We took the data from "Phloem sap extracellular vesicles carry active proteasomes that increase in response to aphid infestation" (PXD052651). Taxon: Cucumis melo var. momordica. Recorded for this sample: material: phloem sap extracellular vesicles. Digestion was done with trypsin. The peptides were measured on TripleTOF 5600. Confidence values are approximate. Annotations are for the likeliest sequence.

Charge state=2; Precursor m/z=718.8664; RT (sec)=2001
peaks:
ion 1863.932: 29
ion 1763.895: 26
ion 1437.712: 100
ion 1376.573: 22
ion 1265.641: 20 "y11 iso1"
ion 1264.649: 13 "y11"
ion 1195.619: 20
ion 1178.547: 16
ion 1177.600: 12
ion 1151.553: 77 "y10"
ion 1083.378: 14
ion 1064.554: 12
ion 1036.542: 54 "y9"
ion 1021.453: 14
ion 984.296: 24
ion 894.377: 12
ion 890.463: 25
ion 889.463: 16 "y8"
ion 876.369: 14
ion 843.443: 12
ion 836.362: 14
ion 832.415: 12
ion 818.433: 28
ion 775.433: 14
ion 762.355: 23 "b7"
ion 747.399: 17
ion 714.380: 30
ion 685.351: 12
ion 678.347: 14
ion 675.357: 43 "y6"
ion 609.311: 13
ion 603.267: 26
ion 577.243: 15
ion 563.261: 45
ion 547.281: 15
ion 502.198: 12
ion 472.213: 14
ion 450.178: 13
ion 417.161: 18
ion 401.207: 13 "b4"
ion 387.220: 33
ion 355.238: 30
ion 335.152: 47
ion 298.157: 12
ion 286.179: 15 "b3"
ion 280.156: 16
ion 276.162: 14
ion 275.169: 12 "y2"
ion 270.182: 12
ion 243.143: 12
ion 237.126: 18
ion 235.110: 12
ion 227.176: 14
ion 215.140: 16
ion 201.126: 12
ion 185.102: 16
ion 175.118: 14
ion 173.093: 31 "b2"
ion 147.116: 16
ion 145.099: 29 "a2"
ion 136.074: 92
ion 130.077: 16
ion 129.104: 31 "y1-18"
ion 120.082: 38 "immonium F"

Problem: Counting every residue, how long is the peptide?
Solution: 13 residues.

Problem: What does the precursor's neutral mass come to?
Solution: The calculation (m/z − 1.00728) × 2 returns 1435.718 Da.

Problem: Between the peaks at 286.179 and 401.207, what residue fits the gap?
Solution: Spacing 115.028 -> aspartate (D), residue mass 115.027.

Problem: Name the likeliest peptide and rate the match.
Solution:
* TALDFDVESIAQK	confident, 99%

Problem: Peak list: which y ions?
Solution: y2, y6, y8, y9, y10 and y11.

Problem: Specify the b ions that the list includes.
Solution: b2, b3, b4 and b7.

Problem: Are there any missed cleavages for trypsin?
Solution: It has none.

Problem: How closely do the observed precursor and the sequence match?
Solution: Expected m/z 718.8670; deviation -0.9 ppm.